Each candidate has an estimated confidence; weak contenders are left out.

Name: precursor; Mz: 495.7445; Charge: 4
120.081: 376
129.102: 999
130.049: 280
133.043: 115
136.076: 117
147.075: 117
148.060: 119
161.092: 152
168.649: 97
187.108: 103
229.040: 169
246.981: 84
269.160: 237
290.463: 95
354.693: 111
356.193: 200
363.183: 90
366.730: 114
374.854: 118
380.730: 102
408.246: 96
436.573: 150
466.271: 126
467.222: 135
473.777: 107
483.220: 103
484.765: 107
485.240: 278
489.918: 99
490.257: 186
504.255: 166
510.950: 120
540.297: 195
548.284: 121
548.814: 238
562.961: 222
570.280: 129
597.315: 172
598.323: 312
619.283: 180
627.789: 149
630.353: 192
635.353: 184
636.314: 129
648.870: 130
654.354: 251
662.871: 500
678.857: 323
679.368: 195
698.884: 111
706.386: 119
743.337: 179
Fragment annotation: 269.160 = y2+, 356.193 = y3+, 485.240 = y4+, 598.323 = y5+, 627.789 = b10++, 467.222 = y4-H2O+, 354.693 = y6-H2O++, 619.283 = b10-NH3++, 133.043 = immonium C(cam)
Best candidate: KLQDKQEHC[Carbamidomethyl]SQLESHL
How sure: probable
Elemental formula: C82H134N26O29S | Calculated mass: 1978.9531 Da | Mass error: -2.1 ppm | Explained intensity: 18% | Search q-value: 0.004 | Source protein: Early endosome antigen 1 (EEA1, Q15075) | Taxon: Homo sapiens | Observed mass: 1978.949 Da

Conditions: This one is from Homo sapiens. Recorded for this sample: material: frontal cortex; clinical group: Alzheimer's disease. The proteins were cleaved with Lys-N. Data were collected with HCD fragmentation on Orbitrap Eclipse.